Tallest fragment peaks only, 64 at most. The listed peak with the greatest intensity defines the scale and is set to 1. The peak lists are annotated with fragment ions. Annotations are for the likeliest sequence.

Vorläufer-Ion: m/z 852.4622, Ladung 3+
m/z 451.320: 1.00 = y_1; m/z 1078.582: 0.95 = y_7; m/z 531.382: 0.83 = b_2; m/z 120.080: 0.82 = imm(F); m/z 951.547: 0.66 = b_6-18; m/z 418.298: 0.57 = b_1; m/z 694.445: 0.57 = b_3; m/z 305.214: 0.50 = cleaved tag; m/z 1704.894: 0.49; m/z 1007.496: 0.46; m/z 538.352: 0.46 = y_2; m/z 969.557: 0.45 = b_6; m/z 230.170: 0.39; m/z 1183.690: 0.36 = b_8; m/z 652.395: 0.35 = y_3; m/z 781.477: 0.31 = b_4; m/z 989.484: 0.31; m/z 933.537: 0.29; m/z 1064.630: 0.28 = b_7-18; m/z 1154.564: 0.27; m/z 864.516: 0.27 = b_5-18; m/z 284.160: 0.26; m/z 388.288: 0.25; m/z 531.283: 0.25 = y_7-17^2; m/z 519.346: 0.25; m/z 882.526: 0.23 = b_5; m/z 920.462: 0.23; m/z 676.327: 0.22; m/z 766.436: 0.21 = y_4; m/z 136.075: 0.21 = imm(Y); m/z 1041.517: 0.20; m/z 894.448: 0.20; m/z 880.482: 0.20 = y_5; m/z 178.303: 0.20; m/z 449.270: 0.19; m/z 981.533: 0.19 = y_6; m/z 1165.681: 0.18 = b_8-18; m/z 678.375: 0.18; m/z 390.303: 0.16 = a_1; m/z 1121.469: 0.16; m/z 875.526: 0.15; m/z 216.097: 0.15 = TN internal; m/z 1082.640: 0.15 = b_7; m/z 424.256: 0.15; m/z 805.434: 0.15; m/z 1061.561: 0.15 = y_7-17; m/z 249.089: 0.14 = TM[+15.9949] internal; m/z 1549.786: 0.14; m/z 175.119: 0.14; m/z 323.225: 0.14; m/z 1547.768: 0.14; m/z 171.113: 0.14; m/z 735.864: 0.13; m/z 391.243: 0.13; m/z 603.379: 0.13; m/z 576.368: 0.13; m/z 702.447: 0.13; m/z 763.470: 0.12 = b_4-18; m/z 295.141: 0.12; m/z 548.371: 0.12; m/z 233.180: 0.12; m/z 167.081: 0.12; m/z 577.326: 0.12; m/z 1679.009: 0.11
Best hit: [+304.2071]-LIYSTSLTM[+15.9949]FPTNNNSK[+304.2071]
Match probability: 0.99
PTMs: a TMTpro tag on the N-terminus, oxidation on M9 and a TMTpro tag on K17; Bonds covered: 15 of 16; Precursor neutral mass: 2554.365 Da

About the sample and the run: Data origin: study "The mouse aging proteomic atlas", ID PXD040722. This one is from Mus musculus. Proteomic atlas of aging across eight mouse tissues (aorta, brain, heart, kidney, liver, lung, gastrocnemius muscle, abdominal skin) from male mice aged 6, 15, 24 and 30 months, with 4 biological replicates per age. Whole-tissue lysates and, for five tissues, a low-soluble protein-enriched fraction were analysed with TMT16plex labelling, so each multiplexed run combines all ages. Experimental condition: strain: C57BL/6J; genotype: wild type; mixed in run: ages 6, 15, 24 and 30 months. Protease for the digest: trypsin. Instrument of acquisition: Orbitrap Fusion Lumos.